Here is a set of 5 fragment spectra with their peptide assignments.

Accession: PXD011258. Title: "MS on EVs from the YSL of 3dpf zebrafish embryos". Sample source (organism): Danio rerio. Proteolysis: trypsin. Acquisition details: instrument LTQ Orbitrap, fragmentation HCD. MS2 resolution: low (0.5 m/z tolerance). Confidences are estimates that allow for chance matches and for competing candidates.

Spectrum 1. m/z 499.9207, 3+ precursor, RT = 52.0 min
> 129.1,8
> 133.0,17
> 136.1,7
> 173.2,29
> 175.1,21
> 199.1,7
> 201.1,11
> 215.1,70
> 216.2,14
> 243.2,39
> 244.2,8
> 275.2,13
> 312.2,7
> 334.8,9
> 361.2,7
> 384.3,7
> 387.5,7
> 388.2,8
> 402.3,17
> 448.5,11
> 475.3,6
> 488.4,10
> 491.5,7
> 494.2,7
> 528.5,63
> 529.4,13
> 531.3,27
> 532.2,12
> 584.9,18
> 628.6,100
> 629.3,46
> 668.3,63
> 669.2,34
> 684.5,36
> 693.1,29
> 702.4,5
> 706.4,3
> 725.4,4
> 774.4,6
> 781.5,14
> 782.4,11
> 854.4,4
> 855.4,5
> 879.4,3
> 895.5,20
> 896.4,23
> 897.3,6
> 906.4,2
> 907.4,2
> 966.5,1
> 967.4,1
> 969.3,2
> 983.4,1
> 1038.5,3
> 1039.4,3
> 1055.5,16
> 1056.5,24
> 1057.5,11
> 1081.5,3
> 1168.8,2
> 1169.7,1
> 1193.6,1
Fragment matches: y10 2+ = 628.6, a2 = 215.1, y8 2+ = 528.5, y5 = 668.3, b2 = 243.2, y5 M+1 = 669.2, y11 2+ = 693.1, y4 = 531.3, y1 = 175.1, y7 = 895.5, y9 2+ = 584.9, y3 = 402.3, y8 = 1055.5, y6 = 781.5, y4 M+1 = 532.2, y7 2+ = 448.5, y5 2+ = 334.8, b3-H2O = 312.2, parent-H2O 3+ = 494.2, y3-H2O = 384.3, b8-H2O 2+ = 475.3, y8-NH3 = 1038.5
Putative peptide: LESLC[Carbamidomethyl]NIHENIR
Est. probability: 0.99

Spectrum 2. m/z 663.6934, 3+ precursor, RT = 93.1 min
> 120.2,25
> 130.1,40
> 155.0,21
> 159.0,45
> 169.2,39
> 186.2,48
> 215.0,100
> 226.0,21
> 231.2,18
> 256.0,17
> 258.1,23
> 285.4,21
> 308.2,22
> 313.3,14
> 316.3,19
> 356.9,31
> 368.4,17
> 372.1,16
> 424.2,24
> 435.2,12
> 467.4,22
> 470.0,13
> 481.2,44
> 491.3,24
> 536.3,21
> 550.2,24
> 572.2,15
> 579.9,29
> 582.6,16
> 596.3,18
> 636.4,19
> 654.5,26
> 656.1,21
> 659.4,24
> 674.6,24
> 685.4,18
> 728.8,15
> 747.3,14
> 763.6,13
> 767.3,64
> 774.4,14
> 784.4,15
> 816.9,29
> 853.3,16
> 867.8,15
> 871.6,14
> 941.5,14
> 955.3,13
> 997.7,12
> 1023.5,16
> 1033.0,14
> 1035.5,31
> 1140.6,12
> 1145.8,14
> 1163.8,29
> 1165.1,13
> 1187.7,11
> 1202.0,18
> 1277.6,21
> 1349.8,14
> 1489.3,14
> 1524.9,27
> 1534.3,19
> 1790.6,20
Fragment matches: a2 = 215.0, y13 2+ = 767.3, y1-NH3 = 130.1, y14 2+ = 816.9, y9 = 1163.8, immonium F = 120.2, y5 = 659.4, y11 2+ = 674.6, a7 = 685.4, y9 2+ = 582.6, y6 = 774.4, b9 = 955.3
Putative peptide: LENVSVALEFLDRENIK
Est. probability: 0.90

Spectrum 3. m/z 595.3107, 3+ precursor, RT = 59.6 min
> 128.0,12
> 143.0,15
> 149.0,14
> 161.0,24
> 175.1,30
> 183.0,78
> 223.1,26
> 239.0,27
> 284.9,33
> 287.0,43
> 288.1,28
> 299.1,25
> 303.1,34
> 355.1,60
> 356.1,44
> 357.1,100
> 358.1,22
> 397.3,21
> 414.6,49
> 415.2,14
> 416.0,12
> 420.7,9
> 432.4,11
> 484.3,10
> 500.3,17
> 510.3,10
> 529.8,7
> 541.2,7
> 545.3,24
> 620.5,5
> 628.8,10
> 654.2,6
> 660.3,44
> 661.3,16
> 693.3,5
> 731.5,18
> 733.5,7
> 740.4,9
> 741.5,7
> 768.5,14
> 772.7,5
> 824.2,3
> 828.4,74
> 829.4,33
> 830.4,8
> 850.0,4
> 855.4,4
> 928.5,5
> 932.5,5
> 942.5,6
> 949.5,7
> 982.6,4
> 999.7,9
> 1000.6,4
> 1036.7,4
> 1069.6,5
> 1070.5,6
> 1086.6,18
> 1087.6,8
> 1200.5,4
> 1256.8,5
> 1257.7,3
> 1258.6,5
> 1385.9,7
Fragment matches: y7 = 828.4, y7 2+ = 414.6, y5 = 660.3, y2 = 303.1, y7 M+1 = 829.4, y1 = 175.1, a2 = 161.0, y4 = 545.3, y10 = 1086.6, y6 = 731.5, y9 2+ or y14 3+ = 500.3, y5 M+1 = 661.3, b5-H2O = 510.3, y12 2+ = 628.8, y10 M+1 = 1087.6, y8 = 942.5, y13 2+ = 693.3, y12 = 1256.8, y9-NH3 = 982.6, y12 M+1 = 1257.7
Putative peptide: TSPIEGLSGNPADIEKR
Est. probability: 0.99

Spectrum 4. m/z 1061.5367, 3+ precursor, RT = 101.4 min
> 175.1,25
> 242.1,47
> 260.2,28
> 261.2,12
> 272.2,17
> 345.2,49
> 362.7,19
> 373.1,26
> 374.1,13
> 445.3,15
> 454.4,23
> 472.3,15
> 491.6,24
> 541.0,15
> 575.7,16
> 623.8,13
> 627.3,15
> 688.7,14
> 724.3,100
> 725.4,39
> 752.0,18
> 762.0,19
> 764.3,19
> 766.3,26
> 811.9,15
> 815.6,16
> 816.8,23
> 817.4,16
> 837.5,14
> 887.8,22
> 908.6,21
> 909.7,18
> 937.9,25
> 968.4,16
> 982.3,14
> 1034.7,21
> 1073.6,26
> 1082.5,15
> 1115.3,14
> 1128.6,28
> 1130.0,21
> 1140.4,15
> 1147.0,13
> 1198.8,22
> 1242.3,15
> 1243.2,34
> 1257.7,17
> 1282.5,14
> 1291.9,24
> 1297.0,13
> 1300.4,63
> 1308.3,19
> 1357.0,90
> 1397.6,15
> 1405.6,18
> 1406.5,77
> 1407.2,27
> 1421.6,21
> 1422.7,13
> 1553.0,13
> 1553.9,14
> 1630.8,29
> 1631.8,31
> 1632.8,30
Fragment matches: y6 = 724.3, a4 = 345.2, b3-H2O = 242.1, y6 M+1 = 725.4, y14 M+1 = 1631.8, y14 = 1630.8, y10 = 1128.6, b3 = 260.2, b4 = 373.1, y1 = 175.1, y22 2+ = 1198.8, y18 2+ = 1034.7, y8 = 908.6, y6 2+ = 362.7, y26 2+ = 1405.6, y11 = 1257.7, y23 2+ = 1242.3, y5 = 627.3, b5 = 472.3, y7 = 837.5
Putative peptide: TTGIVLDSGDGVSHNVPIYEGYALPHAIMR
Est. probability: 0.90

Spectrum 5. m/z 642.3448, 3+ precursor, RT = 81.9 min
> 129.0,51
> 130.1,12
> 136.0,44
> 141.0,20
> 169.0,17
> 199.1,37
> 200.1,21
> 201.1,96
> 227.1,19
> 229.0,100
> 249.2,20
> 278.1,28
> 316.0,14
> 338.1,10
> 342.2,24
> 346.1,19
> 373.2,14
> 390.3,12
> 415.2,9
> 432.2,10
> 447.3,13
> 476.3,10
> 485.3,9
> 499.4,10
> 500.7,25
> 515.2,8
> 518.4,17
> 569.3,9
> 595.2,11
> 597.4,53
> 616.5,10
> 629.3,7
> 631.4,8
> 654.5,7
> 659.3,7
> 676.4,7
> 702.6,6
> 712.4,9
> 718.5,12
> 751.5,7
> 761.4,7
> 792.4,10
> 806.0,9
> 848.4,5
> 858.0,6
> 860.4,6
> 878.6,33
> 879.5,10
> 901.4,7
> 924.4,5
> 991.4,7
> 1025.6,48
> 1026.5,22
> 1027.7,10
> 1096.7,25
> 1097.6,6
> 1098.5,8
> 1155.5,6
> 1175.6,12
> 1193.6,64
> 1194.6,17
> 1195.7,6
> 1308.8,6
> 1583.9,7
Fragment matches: b2 = 229.0, a2 = 201.1, y11 = 1193.6, y11 2+ = 597.4, y1-H2O = 129.0, y9 = 1025.6, immonium Y = 136.0, y8 = 878.6, y10 = 1096.7, b3 = 342.2, y9 M+1 = 1026.5, y3 = 346.1, y11 M+1 = 1194.6, y5 = 518.4, y4 = 447.3, y7 = 718.5, b10-H2O 2+ = 595.2, y14 2+ = 792.4, y8 M+1 = 879.5, b9-H2O 2+ = 515.2, y6 = 631.4, y12 2+ = 654.5, y14 = 1583.9, y10 M+1 = 1097.6, y8-H2O = 860.4
Putative peptide: VELLYNPAFC[Carbamidomethyl]SLATAKK
Est. probability: 0.99